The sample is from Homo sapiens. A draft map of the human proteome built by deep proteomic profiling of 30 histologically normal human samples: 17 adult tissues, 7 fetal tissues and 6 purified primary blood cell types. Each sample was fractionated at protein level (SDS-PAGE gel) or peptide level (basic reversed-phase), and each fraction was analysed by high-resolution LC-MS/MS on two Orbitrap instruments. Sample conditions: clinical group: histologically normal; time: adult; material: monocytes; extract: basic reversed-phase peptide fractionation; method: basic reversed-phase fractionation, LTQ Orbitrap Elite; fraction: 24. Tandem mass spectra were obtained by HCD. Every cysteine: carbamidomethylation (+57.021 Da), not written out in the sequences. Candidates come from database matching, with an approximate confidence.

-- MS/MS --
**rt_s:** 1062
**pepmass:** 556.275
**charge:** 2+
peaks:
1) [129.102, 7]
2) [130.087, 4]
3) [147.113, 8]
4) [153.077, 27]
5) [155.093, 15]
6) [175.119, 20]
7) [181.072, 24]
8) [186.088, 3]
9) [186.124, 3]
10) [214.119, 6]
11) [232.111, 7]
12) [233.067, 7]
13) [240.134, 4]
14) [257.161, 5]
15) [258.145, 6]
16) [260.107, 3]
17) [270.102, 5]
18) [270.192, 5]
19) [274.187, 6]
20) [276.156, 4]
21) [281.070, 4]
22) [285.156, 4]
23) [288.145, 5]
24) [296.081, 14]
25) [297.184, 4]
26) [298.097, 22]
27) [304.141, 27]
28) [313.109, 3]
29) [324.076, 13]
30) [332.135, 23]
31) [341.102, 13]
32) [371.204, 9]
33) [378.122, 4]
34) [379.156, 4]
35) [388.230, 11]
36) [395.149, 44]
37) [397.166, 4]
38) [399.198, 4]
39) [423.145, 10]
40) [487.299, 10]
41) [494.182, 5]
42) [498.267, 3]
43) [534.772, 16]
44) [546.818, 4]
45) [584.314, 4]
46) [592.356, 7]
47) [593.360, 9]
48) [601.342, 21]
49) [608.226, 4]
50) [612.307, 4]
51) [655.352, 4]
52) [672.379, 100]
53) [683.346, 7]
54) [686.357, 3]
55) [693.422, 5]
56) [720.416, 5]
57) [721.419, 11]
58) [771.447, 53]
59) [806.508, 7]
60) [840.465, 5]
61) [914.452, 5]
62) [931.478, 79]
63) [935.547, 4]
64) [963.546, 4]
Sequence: (carb)-HCVANVNVR (99%)
Modifications: carbamylation on the N-terminus
Formula: C44H74N18O14S
Calculated mass: 1110.5353 Da
From protein: Neutrophil elastase (ELANE, P08246)
Fragment ions: 672.38 y6 | 931.48 y8 | 771.45 y7 | 153.08 a1 | 181.07 b1 | 601.34 y5 | 175.12 y1 | 341.10 b2 | 388.23 y3 | 487.30 y4 | 371.20 y3-NH3 | 232.11 int CV-CO | 214.12 int NV | 274.19 y2 | 914.45 y8-NH3 | 257.16 y2-NH3 | 399.20 int ANVN | 285.16 int VAN | 584.31 y5-NH3 | 655.35 y6-NH3 | 608.23 b5-NH3 | 186.12 int NV-CO | 186.09 int AN | 313.11 a2 | 260.11 int CV